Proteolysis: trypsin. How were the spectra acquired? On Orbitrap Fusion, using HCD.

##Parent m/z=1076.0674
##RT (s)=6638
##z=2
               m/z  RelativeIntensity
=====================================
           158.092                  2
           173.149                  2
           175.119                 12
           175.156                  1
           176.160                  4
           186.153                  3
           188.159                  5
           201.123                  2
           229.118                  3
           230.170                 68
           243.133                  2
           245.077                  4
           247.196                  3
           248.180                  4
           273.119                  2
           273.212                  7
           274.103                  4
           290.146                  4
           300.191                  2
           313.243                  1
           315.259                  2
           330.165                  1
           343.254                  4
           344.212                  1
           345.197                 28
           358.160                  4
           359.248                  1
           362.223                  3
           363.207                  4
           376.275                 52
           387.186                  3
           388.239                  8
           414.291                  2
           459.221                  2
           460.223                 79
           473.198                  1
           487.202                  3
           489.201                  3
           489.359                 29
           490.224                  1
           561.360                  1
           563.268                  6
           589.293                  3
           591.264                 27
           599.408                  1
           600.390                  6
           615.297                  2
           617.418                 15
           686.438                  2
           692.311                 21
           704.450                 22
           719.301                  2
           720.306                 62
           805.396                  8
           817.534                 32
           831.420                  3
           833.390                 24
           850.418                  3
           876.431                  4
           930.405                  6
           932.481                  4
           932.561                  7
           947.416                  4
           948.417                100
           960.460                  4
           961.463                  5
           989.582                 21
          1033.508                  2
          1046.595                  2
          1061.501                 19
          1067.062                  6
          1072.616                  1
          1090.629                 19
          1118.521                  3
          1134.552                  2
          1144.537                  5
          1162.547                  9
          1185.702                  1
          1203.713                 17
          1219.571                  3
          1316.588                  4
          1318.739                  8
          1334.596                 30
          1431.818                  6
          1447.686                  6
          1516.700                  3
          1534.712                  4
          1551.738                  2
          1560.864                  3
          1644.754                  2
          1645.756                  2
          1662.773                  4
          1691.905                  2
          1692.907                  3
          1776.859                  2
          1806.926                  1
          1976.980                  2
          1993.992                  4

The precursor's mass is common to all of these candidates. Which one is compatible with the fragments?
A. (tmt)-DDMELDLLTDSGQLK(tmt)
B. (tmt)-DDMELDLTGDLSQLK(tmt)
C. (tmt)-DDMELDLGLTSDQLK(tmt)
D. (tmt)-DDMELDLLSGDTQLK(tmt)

Answer: B
b and y ion matches: 19 for A, 27 for B, 20 for C and 19 for D.

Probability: 0.99
Marked peaks: y1 = 376.28 | y2 = 489.36 | y3 = 617.42 | y4 = 704.45 | y5 = 817.53 | y6 = 932.56 | y7 = 989.58 | y8 = 1090.63 | y9 = 1203.71 | y10 = 1318.74 | y11 = 1431.82 | y12 = 1560.86 | y13 = 1691.91 | y14 = 1806.93 | b1 = 345.20 | b2 = 460.22 | b3 = 591.26 | b4 = 720.31 | b5 = 833.39 | b6 = 948.42 | b7 = 1061.50 | b8 = 1162.55 | b9 = 1219.57 | b10 = 1334.60 | b11 = 1447.69 | b12 = 1534.71 | b13 = 1662.77 | y1-NH3 = 359.25 | y3-H2O = 599.41 | y3-NH3 = 600.39 | y4-H2O = 686.44 | y8-H2O = 1072.62 | y9-H2O = 1185.70 | b6-H2O = 930.41 | b8-H2O = 1144.54 | b10-H2O = 1316.59 | b12-H2O = 1516.70 | b13-H2O = 1644.75 | b13-NH3 = 1645.76 | a3 = 563.27 | a4 = 692.31 | a5 = 805.40 | a7 = 1033.51 | a8 = 1134.55 | precursor-H2O 2+ = 1067.06 | LS internal = 201.12 | LD internal = 229.12 | EL internal = 243.13 | TGD internal = 274.10 | DLT internal = 330.17 | ELD internal = 358.16 | DLTG internal = 387.19 | DMEL internal = 489.20 | tag ion = 230.17 | y13 isotope = 1692.91